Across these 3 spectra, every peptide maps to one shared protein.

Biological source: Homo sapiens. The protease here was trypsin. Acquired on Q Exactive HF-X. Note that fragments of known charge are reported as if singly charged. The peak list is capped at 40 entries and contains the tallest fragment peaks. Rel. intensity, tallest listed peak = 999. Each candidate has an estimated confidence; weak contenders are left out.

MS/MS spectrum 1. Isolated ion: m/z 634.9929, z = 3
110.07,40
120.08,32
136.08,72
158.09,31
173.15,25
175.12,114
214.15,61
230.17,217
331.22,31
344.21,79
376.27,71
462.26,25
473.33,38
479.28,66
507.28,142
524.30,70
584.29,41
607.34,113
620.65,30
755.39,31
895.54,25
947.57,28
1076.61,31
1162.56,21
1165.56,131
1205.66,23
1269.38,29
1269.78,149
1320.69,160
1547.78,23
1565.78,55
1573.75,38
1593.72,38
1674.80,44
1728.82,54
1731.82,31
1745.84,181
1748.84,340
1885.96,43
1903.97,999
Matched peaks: 175.12 y1; 331.22 b1; 462.26 b2; 947.57 b4; 1076.61 b5; 1205.66 b6; 1320.69 b7; 1565.78 b10; 158.09 y1-NH3; 1547.78 b10-H2O; 136.08 immonium Y; 230.17 tag ion
Assignment: [+229.1629]-TMQK[+229.1629]EEDTSGYR - 99%

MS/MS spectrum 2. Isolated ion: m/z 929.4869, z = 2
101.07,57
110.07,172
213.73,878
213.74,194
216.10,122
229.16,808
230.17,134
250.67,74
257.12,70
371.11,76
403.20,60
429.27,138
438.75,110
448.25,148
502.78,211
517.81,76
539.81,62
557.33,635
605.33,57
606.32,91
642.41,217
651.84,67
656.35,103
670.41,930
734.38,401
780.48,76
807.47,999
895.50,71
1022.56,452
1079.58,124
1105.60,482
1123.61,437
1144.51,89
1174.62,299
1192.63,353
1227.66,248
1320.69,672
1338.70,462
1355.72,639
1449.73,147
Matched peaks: 229.16 y2; 429.27 b2; 557.33 b3; 670.41 b4; 807.47 b5; 1022.56 b7; 1123.61 b8; 1338.70 b10; 502.78 b7-H2O++; 1105.60 b8-H2O; 1192.63 b9-H2O; 1320.69 b10-H2O; 1449.73 b11-NH3; 642.41 a4; 216.10 int SQ; 257.12 int QQ; 101.07 immonium Q; 110.07 immonium H; 230.17 tag ion
Assignment: [+229.1629]-AQQIHSQTSQQYPL - 99%

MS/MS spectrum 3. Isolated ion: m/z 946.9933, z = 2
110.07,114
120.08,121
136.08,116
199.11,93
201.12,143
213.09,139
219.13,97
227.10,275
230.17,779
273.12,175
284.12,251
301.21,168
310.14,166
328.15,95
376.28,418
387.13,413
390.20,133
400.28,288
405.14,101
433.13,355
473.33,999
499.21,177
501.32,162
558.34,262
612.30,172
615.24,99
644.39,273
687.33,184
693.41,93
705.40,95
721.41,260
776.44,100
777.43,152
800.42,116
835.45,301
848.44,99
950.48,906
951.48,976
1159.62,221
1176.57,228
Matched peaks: 219.13 y2; 301.21 b1; 400.28 b2; 501.32 b3; 558.34 b4; 721.41 b5; 835.45 b6; 950.48 b7; 1176.57 b9; 201.12 y2-H2O; 473.33 a3; 693.41 a5; 273.12 int TGN; 310.14 int PET-H2O; 328.15 int PET; 499.21 int PETGN; 612.30 int PETGNI; 136.08 immonium Y; 230.17 tag ion; 951.48 b7 isotope
Assignment: [+229.1629]-AVTGYNDPETGNIISL - 99%

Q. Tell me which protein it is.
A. Desmoplakin (DSP, P15924).